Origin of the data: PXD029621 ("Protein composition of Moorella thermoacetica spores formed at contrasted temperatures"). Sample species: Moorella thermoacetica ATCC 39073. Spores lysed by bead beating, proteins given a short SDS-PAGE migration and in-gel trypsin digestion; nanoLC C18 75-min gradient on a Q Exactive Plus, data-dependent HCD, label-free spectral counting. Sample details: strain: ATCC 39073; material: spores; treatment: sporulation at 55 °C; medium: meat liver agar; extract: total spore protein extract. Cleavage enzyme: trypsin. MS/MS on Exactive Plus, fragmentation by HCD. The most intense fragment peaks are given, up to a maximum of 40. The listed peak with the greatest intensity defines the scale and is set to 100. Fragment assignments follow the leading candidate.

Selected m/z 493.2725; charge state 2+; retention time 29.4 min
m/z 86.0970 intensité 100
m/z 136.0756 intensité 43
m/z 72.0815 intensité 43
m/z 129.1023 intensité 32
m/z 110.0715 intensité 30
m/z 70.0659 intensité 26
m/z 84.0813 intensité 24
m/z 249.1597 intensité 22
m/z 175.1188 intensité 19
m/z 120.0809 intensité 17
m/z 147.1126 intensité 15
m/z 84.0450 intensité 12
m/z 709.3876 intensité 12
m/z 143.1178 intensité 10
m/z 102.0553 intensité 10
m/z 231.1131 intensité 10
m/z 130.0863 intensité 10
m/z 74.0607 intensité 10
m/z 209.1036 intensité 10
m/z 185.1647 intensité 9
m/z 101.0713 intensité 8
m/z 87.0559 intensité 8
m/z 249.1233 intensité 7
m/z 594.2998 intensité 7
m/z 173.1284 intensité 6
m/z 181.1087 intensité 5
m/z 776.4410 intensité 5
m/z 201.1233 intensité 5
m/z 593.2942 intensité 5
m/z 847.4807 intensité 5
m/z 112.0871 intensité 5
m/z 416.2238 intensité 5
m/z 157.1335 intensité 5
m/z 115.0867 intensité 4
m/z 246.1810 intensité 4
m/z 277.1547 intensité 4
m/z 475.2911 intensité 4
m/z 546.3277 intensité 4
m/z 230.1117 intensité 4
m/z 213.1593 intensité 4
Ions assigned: y1 +K (147.1126), y2 +V (246.1810), y4 +TQ (475.2911), y5 +A (546.3277), y6 +Y (709.3876), b2 +IY (277.1547), y1-H2O (129.1023), y1-NH3 (130.0863), a2 (249.1597), internal-TQ (230.1117), Imm-V (72.0815), Imm-T (74.0607), Imm-Q-NH3 (84.0450), Imm-K-NH3 (84.0813), Imm-L/I (86.0970), Imm-Q (101.0713), Imm-Y (136.0756)
Best hit: IYYATQVK (99%)
PTMs: none
Monoisotopic mass: 984.5280 Da
Mass error: +2.4 ppm
Bond coverage: 5 of 7
Order taken from the database: I1-Y2, T5-Q6